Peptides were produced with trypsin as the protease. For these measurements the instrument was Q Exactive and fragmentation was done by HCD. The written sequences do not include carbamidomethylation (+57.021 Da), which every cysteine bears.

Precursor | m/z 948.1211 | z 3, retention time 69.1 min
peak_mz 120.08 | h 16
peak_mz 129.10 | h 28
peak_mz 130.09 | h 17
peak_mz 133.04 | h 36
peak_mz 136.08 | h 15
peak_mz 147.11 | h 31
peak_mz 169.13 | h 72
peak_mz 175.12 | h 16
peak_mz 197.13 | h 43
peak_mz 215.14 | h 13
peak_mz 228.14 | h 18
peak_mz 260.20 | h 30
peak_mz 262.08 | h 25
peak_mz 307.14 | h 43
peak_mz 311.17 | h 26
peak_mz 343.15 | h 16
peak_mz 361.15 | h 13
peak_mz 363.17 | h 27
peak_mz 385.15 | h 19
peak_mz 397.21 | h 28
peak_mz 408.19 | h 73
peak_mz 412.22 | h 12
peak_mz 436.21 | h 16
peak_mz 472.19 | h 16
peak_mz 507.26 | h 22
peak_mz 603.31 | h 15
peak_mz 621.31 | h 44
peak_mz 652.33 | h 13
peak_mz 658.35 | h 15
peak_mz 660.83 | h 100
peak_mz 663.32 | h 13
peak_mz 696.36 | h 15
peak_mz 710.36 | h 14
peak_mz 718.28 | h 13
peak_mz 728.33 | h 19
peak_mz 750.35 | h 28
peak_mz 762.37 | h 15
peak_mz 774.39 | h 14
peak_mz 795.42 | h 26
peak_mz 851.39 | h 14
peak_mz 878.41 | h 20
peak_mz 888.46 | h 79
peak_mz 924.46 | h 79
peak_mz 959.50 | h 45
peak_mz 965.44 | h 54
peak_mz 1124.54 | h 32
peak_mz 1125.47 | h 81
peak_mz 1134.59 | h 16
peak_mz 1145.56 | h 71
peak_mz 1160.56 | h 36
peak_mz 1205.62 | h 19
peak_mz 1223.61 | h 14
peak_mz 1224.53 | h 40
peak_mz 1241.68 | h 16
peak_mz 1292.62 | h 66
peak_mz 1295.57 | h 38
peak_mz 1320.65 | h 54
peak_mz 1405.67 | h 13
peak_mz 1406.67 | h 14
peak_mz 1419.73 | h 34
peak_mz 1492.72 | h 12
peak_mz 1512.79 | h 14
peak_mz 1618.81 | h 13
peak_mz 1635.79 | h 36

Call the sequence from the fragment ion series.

The precursor has m/z 948.1211 and charge 3+, which gives a neutral mass of 2841.341 Da.

y ladder, starting at 19.018 for water plus a proton, read from the C-terminus:
y1 147.11: +128.09 = K
y2 307.14: +160.03 = C(+57.02)
y3 408.19: +101.05 = T
y4 507.26: +99.07 = V
y5 621.31: +114.05 = N
y6 750.35: +129.04 = E
y7 878.41: +128.06 = Q
y8 965.44: +87.03 = S
y9 1125.47: +160.03 = C(+57.02)
y10 1224.53: +99.06 = V
y11 1295.57: +71.04 = A
Step from the final y ion to the whole peptide (MH+): 1546.78 = a gap, not read here

b series, read from the N-terminus, starting from a proton (1.007):
b2 197.13: +196.12 = a gap (could be P + V, in either order)
b3 311.17: +114.04 = N
b4 412.22: +101.05 = T
b6 658.35: +246.13 = a gap (could be F + V, in either order)
b7 795.42: +137.07 = H
b8 924.46: +129.04 = E
b10 1134.59: +210.13 = a gap (could be L/I + P, in either order)
b11 1205.62: +71.03 = A
b12 1320.65: +115.03 = D
b13 1419.73: +99.08 = V
b15 1618.81: +199.08 = a gap (could be A + Q, in either order)

Given the precursor mass, the b ion at 1419.73 and the y ion at 1295.57 break bonds that are 128.06 apart: Q

What the steps support is [gap 196.12]NT[gap 246.13]HE[gap 210.13]ADVQAVCSQENVTCK; they leave the rest open.

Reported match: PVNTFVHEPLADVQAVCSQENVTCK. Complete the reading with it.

Gap 196.12 -> PV (196.121)
Gap 246.13 -> FV (246.137)
Gap 210.13 -> PL (210.137)
Total: 2841.343 Da calculated, 2841.341 Da from the precursor.

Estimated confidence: firm
Peak assignments:
imm(F)	120.08
y(1)-H2O	129.10
y(1)-NH3	130.09
imm(C(cam))	133.04
y(1)	147.11
a(2)	169.13
b(2)	197.13
internal VQ	228.14
internal TC	262.08
y(2)	307.14
b(3)	311.17
internal VTC	361.15
internal NTF	363.17
internal PLAD	397.21
y(3)	408.19
b(4)	412.22
y(4)	507.26
y(5)	621.31
b(12)-NH3 2+	652.33
b(6)	658.35
b(12) 2+	660.83
b(13) 2+	710.36
y(6)	750.35
b(14) 2+	774.39
b(7)	795.42
y(7)	878.41
b(8)	924.46
y(8)	965.44
y(9)	1125.47
b(10)	1134.59
b(11)	1205.62
y(10)	1224.53
y(11)	1295.57
b(12)	1320.65
b(13)	1419.73
b(15)	1618.81